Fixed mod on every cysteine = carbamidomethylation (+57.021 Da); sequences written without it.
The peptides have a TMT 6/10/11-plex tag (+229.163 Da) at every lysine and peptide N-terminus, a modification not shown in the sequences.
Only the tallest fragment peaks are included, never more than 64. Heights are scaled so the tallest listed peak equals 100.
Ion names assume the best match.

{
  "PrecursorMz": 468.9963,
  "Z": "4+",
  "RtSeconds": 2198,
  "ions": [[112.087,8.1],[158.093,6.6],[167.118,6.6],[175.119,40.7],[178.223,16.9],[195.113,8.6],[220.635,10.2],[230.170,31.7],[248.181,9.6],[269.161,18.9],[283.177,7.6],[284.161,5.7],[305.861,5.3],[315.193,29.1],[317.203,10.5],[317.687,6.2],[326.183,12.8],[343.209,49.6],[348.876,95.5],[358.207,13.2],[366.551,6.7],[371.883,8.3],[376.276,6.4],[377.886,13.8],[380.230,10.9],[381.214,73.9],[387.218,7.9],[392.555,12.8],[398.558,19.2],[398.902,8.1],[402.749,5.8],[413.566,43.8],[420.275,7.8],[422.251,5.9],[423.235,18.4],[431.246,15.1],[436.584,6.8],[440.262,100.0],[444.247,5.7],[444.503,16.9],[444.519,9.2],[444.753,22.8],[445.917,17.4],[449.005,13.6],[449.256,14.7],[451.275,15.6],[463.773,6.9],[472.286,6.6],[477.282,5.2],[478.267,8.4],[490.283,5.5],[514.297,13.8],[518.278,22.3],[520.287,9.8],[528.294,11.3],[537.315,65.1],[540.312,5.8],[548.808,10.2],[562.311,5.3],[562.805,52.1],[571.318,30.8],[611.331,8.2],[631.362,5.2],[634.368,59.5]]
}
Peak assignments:
| m/z | ion |
|---|---|
| 175.119 | y1+ |
| 343.209 | y3+ |
| 440.262 | y4+ |
| 220.635 | y4++ |
| 537.315 | y5+ |
| 269.161 | y5++ |
| 634.368 | y6+ |
| 317.687 | y6++ |
| 317.203 | b1+ |
| 431.246 | b2+ |
| 518.278 | b3+ |
| 631.362 | b4+ |
| 472.286 | b6++ |
| 315.193 | b6+++ |
| 358.207 | b7+++ |
| 158.093 | y1-NH3+ |
| 326.183 | y3-NH3+ |
| 422.251 | y4-H2O+ |
| 423.235 | y4-NH3+ |
| 520.287 | y5-NH3+ |
| 463.773 | b6-NH3++ |
| 528.294 | b7-NH3++ |
| 571.318 | b8-H3PO4++ |
| 490.283 | a3+ |
| 444.503 | precursor-H3PO4++++ |
| 167.118 | int(PP-CO) |
| 195.113 | int(PP) |
| 112.087 | imm. R-NH3 |
| 230.170 | cleaved tag |
| 444.753 | precursor-H3PO4++++ 13C |
Top hit: SNSLRRES(ph)PPPPAR
ID confidence: 0.99
Chemical formula: C73[13C]4H131N25[15N]O26P
Calculated mass: 1871.9570 Da
Precursor mass error: -0.5 ppm
Bond coverage: 11 of 13
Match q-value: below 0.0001
Neutral mass: 1871.956 Da

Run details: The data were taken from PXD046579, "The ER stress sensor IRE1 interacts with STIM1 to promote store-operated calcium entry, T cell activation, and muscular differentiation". Organism of origin: Mus musculus. Digestion enzyme: trypsin. MS instrument: Orbitrap Fusion Lumos | fragmentation: HCD.